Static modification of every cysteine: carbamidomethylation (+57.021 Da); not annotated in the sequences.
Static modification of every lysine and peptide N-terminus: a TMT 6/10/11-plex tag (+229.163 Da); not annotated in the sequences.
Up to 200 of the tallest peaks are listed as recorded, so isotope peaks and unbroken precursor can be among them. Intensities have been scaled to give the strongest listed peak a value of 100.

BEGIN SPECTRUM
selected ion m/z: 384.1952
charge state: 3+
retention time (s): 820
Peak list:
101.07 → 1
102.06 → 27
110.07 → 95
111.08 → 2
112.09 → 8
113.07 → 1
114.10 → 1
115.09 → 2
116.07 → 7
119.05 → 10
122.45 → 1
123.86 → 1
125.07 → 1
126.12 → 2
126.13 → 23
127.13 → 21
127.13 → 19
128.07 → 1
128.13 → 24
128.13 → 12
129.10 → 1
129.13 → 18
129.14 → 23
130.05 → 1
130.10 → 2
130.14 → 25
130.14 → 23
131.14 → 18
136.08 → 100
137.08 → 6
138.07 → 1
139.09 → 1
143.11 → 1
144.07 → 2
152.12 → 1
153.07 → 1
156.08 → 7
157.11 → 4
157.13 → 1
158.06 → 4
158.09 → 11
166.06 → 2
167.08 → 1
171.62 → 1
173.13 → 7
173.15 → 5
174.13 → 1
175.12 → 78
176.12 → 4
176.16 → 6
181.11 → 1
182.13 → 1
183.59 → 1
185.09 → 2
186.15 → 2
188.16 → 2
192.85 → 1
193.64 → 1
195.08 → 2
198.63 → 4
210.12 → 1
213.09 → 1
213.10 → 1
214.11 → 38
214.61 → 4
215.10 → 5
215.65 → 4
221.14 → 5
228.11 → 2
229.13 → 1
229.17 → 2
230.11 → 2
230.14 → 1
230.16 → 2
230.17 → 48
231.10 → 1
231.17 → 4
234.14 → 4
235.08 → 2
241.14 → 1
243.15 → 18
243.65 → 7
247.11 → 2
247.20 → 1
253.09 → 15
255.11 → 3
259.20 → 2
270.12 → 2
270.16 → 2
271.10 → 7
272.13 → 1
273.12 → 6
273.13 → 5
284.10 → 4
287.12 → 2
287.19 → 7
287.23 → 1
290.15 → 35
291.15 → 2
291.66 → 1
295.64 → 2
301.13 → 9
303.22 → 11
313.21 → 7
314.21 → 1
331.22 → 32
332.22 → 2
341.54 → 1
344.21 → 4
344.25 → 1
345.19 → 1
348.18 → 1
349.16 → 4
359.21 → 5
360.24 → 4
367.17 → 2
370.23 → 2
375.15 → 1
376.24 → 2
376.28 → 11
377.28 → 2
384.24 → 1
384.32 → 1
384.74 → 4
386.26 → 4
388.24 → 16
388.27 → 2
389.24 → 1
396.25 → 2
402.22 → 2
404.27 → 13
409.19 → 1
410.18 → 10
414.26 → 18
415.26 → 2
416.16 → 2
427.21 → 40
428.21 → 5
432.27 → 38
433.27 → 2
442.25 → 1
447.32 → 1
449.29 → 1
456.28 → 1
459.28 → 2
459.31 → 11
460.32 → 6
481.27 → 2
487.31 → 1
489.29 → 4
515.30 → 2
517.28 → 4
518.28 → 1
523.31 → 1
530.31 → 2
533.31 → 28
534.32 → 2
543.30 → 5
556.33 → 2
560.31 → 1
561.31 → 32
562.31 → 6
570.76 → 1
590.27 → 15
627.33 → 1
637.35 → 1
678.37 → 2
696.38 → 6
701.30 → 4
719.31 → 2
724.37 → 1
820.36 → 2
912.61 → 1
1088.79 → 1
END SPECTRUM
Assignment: TTEYHDR
Chance of being right: 99%
Modified residues: only the fixed ones | Chemical formula: C46[13C]4H76N13[15N]O17 | Monoisotopic mass: 1149.5617 Da | Precursor error: +1.8 ppm | Bonds covered: 6 of 6
Identified fragments:
ion	m/z
immonium Y	136.08
immonium H	110.07
y1	175.12
tag ion	230.17
y3	427.21
b2	432.27
y3++	214.11
y2	290.15
b1	331.22
b3	561.31
a3	533.31
immonium E	102.06
reporter ion	130.14
reporter ion	128.13
reporter ion	129.14
reporter ion	130.14
reporter ion	126.13
reporter ion	127.13
reporter ion	127.13
reporter ion	131.14
reporter ion	129.13
b2-H2O	414.26
internal HD	253.09
y4	590.27
a2	404.27
reporter ion	128.13
a1	303.22
y1-NH3	158.09
y3-NH3	410.18
internal YH	301.13
immonium R-NH3	112.09
a4	696.38
y2-NH3	273.12
b3 M+1	562.31
immonium Y M+1	137.08
y3 M+1	428.21
internal YH-CO	273.13
b3-H2O	543.30
y1-H2O	157.11
y3++ M+1	214.61
y1 M+1	176.12
tag ion M+1	231.17
y5-H2O	701.30
immonium H M+1	111.08
b2 M+1	433.27
y5	719.31
y2 M+1	291.15
y4-NH3++	287.12
b1 M+1	332.22
a3 M+1	534.32
y6	820.36
internal YHD	416.16
reporter ion	126.12
b2-H2O M+1	415.26
y4++	295.64
internal TE	231.10
y3-H2O	409.19
b4	724.37
internal TE-H2O	213.09
y2-H2O	272.13

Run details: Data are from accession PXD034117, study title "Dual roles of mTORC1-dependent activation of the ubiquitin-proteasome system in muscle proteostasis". The biological source of the sample is Mus musculus. Recorded for this sample: material: skeletal muscle. Peptides were generated by digestion with trypsin. The instrument was Q Exactive HF.